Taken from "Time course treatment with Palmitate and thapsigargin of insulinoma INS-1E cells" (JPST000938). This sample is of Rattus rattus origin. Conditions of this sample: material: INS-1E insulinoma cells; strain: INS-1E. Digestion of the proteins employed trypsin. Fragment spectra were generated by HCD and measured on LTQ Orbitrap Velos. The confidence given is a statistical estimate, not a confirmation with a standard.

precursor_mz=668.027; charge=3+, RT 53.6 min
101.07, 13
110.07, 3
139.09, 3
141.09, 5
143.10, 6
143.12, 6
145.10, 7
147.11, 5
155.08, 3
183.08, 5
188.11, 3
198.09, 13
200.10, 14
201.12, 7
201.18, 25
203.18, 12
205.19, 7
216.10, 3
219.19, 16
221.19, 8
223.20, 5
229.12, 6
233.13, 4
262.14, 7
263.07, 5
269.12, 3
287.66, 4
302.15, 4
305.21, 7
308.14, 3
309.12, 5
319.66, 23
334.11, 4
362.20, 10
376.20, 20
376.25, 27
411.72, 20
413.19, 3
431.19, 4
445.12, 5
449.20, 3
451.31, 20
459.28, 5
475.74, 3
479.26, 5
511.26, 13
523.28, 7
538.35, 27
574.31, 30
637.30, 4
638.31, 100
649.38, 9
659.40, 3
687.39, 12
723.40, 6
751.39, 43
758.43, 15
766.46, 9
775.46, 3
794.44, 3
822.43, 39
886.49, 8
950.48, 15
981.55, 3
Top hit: (itraq8)-AM(ox)DLAQAGSAVESK(itraq8)
Posterior probability: 99%
Could also be: none in contention
PTMs: an iTRAQ 8-plex tag on the N-terminus, oxidation on M2 and an iTRAQ 8-plex tag on K14
Elemental formula: C70[13C]14H144N22[15N]2O29S
Cleavages seen: 10 of 13
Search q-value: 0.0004
Order not shown by the fragments: G8-A10, V11-E12
Fragment ions:
  101.07 immonium Q
  198.09 int. AGS-H2O
  200.10 int. AQ
  201.12 int. DL-CO
  216.10 int. AGS
  229.12 int. DL
  263.07 int. M(ox)D
  305.21 cleaved tag
  376.25 b1
  451.31 y1
  459.28 b2-CH4SO
  523.28 b2
  538.35 y2
  574.31 b3-CH4SO
  638.31 b3
  649.38 y3-H2O
  687.39 b4-CH4SO
  723.40 a4
  751.39 b4
  758.43 b5-CH4SO
  766.46 y4
  794.44 a5
  822.43 b5
  886.49 b6-CH4SO
  950.48 b6
  981.55 y7